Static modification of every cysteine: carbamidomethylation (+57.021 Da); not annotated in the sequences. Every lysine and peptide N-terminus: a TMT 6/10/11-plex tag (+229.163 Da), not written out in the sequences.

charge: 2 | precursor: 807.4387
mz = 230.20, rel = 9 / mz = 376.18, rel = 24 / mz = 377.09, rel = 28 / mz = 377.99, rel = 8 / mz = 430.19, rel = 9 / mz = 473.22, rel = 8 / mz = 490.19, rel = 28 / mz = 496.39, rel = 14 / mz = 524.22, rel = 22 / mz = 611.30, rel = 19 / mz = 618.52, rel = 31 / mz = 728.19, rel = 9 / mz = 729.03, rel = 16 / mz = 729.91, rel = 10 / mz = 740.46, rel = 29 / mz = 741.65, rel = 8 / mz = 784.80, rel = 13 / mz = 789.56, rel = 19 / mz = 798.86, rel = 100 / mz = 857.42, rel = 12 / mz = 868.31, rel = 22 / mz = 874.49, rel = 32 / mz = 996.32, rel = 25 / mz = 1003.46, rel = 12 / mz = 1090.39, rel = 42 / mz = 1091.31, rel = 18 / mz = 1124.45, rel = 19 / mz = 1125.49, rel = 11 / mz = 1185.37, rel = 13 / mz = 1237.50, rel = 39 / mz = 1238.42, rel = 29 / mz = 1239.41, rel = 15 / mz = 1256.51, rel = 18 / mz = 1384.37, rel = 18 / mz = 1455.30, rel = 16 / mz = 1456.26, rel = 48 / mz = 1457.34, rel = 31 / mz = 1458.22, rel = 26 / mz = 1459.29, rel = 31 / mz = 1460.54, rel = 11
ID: FFSEQQQNK
Conf.: almost certain
Chemical formula: C67[13C]8H114N16[15N]2O21; Calculated mass: 1612.8615 Da; Bonds covered: 8 of 8; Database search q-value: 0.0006; Source protein: Protein PRRC2C (Prrc2c, Q3TLH4); Precursor neutral mass: 1612.863 Da; Stretches of unproven order: none
Identified fragments:
mz,ion
376.18,y1
377.09,b1
377.99,b1 M+1
473.22,y2-NH3
490.19,y2
496.39,a2
524.22,b2
611.30,b3
618.52,y3
740.46,b4
741.65,b4 M+1
857.42,y5-NH3
868.31,b5
874.49,y5
996.32,b6
1003.46,y6
1090.39,y7
1091.31,y7 M+1
1124.45,b7
1125.49,b7 M+1
1237.50,y8

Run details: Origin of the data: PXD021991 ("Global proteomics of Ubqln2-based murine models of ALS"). The study covers Homo sapiens and Mus musculus. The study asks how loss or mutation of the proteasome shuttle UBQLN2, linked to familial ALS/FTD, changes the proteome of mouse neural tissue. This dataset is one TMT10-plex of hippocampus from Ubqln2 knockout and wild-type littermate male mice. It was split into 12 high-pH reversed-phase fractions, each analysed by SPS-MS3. Sample details: material: hippocampus; tmt channels: Ubqln2 knockout and wild type littermates mixed; method: TMT10-plex SPS-MS3, Orbitrap Fusion; fraction: 1. Peptides were generated by digestion with trypsin. The technique used to fragment the peptides was CID. Fragment tolerance: 0.5 m/z.